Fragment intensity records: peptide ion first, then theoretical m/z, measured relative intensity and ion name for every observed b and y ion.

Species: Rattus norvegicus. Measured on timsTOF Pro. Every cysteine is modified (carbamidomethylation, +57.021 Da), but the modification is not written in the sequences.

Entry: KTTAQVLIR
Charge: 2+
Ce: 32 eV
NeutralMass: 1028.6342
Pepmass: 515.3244
mz_values: [230.150,288.203,401.287,500.355,530.293,628.414,629.362,699.451,742.446,800.499,855.530,901.547]
intensity_values: [17,22,16,19,17,23,8,49,6,100,14,34]
annotation: ["b_2","y_2","y_3","y_4","b_5","y_5","b_6","y_6","b_7","y_7","b_8","y_8"]

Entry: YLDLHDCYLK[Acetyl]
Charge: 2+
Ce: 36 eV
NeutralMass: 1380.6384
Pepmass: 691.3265
mz_values: [189.123,277.155,302.207,392.182,465.271,625.301,642.325,740.328,757.352,877.387,917.382,990.471,1080.446,1105.498,1193.530,1218.582]
intensity_values: [89,60,87,45,66,61,62,60,33,9,45,17,95,41,100,7]
annotation: ["y_1","b_2","y_2","b_3","y_3","y_4","b_5","y_5","b_6","y_6","b_7","y_7","b_8","y_8","b_9","y_9"]

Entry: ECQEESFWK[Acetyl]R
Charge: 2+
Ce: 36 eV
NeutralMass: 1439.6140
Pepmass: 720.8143
mz_values: [290.081,345.224,418.139,531.304,547.182,676.224,678.372,763.256,765.404,894.447,910.325,1023.489,1096.404,1151.548]
intensity_values: [47,48,48,59,35,29,89,42,100,58,20,39,33,36]
annotation: ["b_2","y_2","b_3","y_3","b_4","b_5","y_4","b_6","y_5","y_6","b_7","y_7","b_8","y_8"]

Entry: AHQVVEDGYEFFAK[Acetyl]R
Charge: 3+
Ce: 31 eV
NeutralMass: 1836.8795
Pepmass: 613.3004
mz_values: [337.162,345.224,355.703,416.262,436.230,500.230,501.756,535.299,563.330,564.751,664.341,710.398,751.370,779.368,836.390,839.441,999.453,1002.504,1128.496,1174.553,1275.564]
intensity_values: [5,45,36,25,60,41,35,46,55,25,25,62,22,39,100,43,28,34,36,10,17]
annotation: ["b_3","y_2","y_5^2","y_3","b_4","b_9^2","y_7^2","b_5","y_4","b_10^2","b_6","y_5","y_12^2","b_7","b_8","y_6","b_9","y_7","b_10","y_9","b_11"]

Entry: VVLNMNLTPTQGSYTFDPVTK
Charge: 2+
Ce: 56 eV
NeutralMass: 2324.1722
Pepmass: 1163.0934
mz_values: [248.160,312.228,426.271,444.282,557.312,559.309,671.354,706.377,784.439,807.425,885.486,1057.520,1114.542,1268.667,1343.648,1440.701,1541.748]
intensity_values: [100,27,77,97,34,64,90,75,49,57,75,84,40,43,62,60,31]
annotation: ["y_2","b_3","b_4","y_4","b_5","y_5","b_6","y_6","b_7","y_7","b_8","y_9","y_10","b_12","y_12","y_13","y_14"]

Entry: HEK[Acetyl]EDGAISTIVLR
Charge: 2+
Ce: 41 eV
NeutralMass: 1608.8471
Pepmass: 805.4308
mz_values: [267.109,288.203,387.271,437.214,566.257,601.403,681.284,688.435,801.519,809.342,872.556,922.427,929.578,1009.458,1044.605,1173.647,1343.753,1435.743,1472.796]
intensity_values: [64,66,100,16,61,59,66,67,44,60,8,83,75,22,24,59,43,22,16]
annotation: ["b_2","y_2","y_3","b_3","b_4","y_5","b_5","y_6","y_7","b_7","y_8","b_8","y_9","b_9","y_10","y_11","y_12","b_13","y_13"]

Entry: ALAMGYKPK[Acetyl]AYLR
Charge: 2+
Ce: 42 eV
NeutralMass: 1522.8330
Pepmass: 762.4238
mz_values: [256.166,444.228,451.266,522.303,607.291,692.409,735.386,789.462,917.557,1080.620,1137.641,1339.719]
intensity_values: [89,36,59,60,46,60,32,76,100,28,26,28]
annotation: ["b_3","b_5","y_3","y_4","b_6","y_5","b_7","y_6","y_7","y_8","y_9","y_11"]